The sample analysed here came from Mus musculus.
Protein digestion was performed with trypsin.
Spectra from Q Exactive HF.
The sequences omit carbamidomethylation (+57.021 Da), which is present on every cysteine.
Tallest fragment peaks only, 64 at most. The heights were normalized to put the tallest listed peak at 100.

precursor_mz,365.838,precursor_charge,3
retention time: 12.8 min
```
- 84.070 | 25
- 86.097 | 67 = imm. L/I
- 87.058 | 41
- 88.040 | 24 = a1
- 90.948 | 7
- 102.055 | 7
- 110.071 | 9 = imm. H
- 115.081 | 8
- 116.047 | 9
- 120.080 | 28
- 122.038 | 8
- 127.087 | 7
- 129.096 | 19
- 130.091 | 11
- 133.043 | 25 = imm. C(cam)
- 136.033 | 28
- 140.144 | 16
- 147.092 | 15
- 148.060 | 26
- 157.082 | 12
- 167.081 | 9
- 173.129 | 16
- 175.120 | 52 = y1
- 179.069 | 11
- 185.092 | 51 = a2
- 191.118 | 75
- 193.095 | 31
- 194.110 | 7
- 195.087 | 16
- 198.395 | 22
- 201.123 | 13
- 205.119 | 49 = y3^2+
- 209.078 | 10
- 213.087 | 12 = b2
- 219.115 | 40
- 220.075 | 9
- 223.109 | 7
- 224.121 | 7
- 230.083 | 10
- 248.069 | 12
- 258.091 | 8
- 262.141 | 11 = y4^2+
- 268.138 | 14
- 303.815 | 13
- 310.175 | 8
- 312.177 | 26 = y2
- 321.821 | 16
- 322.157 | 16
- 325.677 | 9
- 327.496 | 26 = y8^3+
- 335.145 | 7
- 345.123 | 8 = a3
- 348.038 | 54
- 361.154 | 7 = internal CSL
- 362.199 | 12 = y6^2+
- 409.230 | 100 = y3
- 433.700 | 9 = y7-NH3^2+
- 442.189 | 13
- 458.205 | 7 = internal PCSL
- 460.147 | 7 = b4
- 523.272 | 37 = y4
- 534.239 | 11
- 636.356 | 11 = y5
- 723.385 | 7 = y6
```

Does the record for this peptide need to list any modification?
Nope.

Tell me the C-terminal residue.
R (arginine).

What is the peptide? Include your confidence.
DPCSLNPHR [99%]